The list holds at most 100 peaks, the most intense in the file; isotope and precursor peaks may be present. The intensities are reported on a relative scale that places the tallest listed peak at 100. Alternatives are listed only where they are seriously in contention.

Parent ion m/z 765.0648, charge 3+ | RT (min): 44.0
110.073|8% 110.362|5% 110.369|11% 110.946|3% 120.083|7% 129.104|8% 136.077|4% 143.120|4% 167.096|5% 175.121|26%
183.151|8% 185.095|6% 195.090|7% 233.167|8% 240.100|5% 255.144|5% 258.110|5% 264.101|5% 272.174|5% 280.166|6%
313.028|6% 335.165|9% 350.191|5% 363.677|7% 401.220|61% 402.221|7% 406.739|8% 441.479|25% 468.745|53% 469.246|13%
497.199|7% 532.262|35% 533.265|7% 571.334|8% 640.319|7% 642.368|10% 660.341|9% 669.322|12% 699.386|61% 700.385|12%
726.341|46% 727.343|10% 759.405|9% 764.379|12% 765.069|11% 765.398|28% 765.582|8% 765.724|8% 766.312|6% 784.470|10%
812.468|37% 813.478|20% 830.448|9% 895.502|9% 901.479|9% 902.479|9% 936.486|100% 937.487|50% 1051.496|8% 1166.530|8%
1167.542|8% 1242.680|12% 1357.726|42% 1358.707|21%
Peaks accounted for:
175.121 → y1
401.220 → y3
532.262 → y4
669.322 → y5
335.165 → y5++
726.341 → y6
363.677 → y6++
936.486 → y8
468.745 → y8++
1051.496 → y9
1166.530 → y10
640.319 → y11++
571.334 → b5
642.368 → b6
699.386 → b7
350.191 → b7++
812.468 → b8
406.739 → b8++
1242.680 → b12
1357.726 → b13
895.502 → b9-H2O
759.405 → precursor-NH3+++
765.069 → precursor+++
167.096 → internal GH-CO
195.090 → internal GH
110.073 → imm H
402.221 → y3 13C
469.246 → y8++ 13C
533.265 → y4 13C
700.385 → b7 13C
727.343 → y6 13C
765.398 → precursor+++ 13C
813.478 → b8 13C
937.487 → y8 13C
1167.542 → y10 13C
Sequence: RTAELAGITTLDDPLGHMPER (0.99)
Elemental formula: C97H161N29O33S
Calculated monoisotopic mass: 2292.1532 Da
Mass error: +8.4 ppm
Order taken from the database: R1-L5, P14-L15, P19-E20

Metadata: Taxon: Homo sapiens. The fragments were produced by HCD.